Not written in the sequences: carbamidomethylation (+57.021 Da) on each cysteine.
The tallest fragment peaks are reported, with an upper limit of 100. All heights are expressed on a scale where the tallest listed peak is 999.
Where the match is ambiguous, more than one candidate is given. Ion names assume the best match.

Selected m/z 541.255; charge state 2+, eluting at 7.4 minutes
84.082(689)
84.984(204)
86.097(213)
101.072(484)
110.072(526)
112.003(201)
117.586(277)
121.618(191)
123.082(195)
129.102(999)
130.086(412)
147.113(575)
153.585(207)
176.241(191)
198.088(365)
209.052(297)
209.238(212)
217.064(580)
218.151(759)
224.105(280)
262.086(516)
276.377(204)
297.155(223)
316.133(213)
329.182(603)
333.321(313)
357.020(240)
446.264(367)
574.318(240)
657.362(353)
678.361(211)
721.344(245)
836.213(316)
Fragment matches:
147.11: y1
218.15: y2
446.26: y4
574.32: y5
721.34: y6
262.09: b2
129.10: y1-H2O
130.09: y1-NH3
329.18: y3-H2O
657.36: y6-CH4SO
198.09: b2-CH4SO
297.16: b3-CH4SO
84.08: imm(K-NH3)
101.07: imm(Q)
Hits:
  M[+15.9949]NVM[+15.9949]QVEAK [99%]
Modified residues: oxidation on M1 and oxidation on M4 | Explained intensity: 57% | Bonds covered: 6 of 8 | Protein: Probable cytosol aminopeptidase (pepA, A0A0K2G6Y2) | Precursor neutral mass: 1080.495 Da | Stretches of unproven order: M1-N2, V6-E7

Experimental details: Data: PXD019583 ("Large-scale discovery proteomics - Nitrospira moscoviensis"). The sample analysed here came from Nitrospira moscoviensis. The sample: strain: M-1; genome: NZ_CP011801.1; material: cells; medium: NOB mineral salts medium with nitrite; setting: membrane bioreactor, steady state; extract: membrane protein fraction (DDM solubilised). Digestion enzyme: trypsin. Data were collected on Q Exactive.